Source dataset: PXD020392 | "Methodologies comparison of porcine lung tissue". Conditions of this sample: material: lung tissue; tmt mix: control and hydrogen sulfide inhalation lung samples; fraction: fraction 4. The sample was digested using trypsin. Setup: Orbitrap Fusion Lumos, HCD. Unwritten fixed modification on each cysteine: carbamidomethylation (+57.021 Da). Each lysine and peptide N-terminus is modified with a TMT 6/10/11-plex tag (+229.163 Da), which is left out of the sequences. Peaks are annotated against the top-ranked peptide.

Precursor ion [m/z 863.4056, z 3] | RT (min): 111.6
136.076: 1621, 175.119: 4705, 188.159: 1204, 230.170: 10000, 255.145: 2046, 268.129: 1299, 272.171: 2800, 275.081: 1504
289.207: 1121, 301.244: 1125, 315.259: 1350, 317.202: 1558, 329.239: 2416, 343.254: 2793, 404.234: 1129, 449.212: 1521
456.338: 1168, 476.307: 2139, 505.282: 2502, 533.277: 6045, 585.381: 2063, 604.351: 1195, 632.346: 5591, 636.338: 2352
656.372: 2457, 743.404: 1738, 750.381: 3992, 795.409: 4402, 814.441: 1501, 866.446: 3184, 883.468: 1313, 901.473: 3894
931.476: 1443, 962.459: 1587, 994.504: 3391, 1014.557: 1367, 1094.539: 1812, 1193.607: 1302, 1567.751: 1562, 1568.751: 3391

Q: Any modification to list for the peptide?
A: Yes. Mods: oxidation on M5.

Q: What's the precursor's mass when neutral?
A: By the relation M = (m/z − 1.00728) × 3, M is 2587.195 Da.

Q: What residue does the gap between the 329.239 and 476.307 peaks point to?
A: The gap equals 147.068 and corresponds to phenylalanine (F), which has a residue mass of 147.068.

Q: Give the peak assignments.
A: 175.12 y1+ | 272.17 y2+ | 656.37 y6+ | 743.40 y7+ | 814.44 y8+ | 901.47 y9+ | 1014.56 y10+ | 329.24 b1+ | 476.31 b2+ | 636.34 b3+ | 750.38 b4+ | 255.15 y2-NH3+ | 883.47 y9-H2O+ | 962.46 b6-CH4SO+ | 301.24 a1+ | 230.17 whole tag

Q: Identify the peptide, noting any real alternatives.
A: VFCNM(+15.99)ETGETCISASPSTVPR
Chance of being right: 0.99
Likely interfering peptide: SSEVYAQLCNVAR (2+, m/z 863.44): 404.23 b2+ | 533.28 b3+ | 632.35 b4+ | 795.41 b5+ | 866.45 b6+ | 931.48 y8+ | 994.50 b7+ | 1094.54 y9+ | 1193.61 y10+